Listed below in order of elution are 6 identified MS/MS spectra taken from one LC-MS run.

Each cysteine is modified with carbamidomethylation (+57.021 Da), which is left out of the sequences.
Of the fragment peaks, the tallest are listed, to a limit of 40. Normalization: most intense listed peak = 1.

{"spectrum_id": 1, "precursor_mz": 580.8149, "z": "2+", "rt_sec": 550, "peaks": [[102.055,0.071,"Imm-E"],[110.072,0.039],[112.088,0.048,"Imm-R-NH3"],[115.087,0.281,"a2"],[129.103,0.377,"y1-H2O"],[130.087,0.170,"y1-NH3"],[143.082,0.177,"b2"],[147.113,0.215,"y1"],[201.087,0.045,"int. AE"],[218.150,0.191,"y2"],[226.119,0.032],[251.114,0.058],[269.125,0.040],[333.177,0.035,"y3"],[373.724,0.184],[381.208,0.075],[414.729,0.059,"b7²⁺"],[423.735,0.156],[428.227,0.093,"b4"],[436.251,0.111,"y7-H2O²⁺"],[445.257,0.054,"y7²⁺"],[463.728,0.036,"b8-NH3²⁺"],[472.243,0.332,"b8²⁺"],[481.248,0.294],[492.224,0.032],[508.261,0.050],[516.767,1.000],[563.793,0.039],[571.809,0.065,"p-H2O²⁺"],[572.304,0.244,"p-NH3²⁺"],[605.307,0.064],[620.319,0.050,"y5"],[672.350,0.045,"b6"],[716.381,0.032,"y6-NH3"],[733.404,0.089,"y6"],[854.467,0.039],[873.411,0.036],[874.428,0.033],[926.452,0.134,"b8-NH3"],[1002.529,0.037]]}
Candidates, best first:
#1 AAERLMRDAK	confident
Matched intensity: 57% | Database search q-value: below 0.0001 | Residues the ladder does not order: none

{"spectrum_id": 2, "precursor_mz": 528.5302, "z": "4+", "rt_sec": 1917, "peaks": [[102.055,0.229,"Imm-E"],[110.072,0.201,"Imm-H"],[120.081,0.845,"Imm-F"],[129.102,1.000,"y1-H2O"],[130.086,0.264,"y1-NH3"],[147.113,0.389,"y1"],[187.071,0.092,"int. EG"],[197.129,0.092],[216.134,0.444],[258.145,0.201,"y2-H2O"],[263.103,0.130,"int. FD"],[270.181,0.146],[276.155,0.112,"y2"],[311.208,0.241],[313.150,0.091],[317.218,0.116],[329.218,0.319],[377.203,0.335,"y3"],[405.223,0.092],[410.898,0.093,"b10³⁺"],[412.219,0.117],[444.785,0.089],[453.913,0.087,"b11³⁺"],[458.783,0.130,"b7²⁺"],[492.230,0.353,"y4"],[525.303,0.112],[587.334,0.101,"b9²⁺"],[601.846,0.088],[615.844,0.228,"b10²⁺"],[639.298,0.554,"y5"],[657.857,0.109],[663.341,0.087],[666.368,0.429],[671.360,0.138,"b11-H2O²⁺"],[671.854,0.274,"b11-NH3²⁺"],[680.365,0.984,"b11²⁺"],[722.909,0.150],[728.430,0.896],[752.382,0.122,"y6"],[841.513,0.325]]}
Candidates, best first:
#1 QLRKPRHQEGEIFDTEK	confident
Matched intensity: 63% | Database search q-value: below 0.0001 | Residues the ladder does not order: Q1-H7, Q8-E9
Likely also present: SKLPNTVLGK, charge 2, m/z 528.82; its peaks: b2 216.134, y3 317.218, b3 329.218, y7 728.430, y8 841.513

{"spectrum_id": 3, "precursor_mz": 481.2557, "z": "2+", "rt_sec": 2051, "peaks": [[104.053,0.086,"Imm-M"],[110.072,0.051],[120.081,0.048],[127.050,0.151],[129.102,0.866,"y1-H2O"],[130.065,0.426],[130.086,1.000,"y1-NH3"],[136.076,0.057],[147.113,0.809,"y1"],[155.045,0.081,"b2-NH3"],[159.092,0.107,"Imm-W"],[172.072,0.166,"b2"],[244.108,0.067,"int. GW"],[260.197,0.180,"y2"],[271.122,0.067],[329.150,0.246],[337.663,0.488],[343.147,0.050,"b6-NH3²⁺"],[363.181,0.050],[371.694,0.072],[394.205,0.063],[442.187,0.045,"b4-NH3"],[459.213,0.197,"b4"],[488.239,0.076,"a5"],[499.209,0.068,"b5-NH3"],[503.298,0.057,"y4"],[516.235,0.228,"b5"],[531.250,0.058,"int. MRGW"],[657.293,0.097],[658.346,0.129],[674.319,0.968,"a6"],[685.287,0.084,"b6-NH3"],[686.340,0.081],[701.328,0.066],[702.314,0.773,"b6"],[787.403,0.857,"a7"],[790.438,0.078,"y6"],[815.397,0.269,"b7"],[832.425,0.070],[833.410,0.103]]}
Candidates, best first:
#1 GNMRGWLK	confident
Matched intensity: 76% | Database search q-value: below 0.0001 | Residues the ladder does not order: G1-N2, M3-R4

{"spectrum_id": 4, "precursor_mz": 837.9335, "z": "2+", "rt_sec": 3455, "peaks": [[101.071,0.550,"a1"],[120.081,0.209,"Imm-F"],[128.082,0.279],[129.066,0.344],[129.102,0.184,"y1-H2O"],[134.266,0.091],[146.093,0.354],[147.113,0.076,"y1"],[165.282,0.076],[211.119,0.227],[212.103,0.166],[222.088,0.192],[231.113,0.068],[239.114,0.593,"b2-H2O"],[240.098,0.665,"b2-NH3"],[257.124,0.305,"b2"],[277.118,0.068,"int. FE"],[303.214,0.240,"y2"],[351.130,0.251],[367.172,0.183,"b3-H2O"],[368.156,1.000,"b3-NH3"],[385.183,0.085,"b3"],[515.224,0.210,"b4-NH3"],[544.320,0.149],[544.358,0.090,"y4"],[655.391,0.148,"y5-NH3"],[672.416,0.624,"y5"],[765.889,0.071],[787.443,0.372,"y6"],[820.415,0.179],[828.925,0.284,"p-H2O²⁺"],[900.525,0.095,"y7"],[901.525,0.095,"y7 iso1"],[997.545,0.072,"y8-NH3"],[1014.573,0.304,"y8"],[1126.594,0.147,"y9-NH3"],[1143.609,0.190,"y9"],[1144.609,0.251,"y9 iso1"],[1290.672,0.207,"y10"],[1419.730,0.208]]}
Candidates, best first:
#1 QQQFENLDQQLRK	confident
Matched intensity: 73% | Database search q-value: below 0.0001 | Residues the ladder does not order: Q10-L11

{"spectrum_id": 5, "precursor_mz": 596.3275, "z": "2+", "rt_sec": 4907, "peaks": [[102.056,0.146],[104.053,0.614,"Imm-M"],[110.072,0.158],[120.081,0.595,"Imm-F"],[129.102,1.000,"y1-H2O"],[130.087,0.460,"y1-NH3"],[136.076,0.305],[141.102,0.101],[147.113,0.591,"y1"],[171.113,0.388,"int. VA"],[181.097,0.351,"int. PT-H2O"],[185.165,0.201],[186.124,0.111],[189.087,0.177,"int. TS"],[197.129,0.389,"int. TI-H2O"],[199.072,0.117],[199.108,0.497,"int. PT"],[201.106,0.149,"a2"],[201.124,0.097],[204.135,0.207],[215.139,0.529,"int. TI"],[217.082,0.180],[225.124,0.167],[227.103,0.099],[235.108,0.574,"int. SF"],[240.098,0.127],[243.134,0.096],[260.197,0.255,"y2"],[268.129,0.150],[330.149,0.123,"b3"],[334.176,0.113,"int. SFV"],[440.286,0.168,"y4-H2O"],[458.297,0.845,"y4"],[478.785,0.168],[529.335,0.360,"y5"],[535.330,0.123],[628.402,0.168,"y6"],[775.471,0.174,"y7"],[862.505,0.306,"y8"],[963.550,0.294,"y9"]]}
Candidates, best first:
#1 MPTSFVAPTIK	confident
Matched intensity: 78% | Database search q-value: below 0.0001 | Residues the ladder does not order: M1-P2, P8-T9

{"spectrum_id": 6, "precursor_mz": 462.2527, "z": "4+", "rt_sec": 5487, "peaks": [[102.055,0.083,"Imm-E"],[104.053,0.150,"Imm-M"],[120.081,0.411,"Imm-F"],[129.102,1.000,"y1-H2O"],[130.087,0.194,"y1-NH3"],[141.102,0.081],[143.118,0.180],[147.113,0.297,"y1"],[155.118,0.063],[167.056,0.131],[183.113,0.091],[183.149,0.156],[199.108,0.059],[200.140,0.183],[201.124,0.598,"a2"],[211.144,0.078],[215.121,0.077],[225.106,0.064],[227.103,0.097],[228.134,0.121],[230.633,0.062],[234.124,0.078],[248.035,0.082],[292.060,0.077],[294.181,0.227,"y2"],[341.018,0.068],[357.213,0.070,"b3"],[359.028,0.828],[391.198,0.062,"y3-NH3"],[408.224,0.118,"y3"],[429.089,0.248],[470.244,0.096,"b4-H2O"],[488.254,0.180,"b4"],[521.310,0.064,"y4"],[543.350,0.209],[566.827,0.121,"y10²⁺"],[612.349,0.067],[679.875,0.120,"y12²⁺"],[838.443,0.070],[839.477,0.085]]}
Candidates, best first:
#1 DLKMPESVRTPALNFK	fairly confident
Matched intensity: 54% | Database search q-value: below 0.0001 | Residues the ladder does not order: D1-K3, P5-E6, S7-A12

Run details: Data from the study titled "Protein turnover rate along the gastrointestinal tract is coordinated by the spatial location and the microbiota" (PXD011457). This sample is of Mus musculus origin. The sample: fraction: SAX fraction pH 11. The proteins were cleaved with trypsin. The spectra were recorded with HCD fragmentation.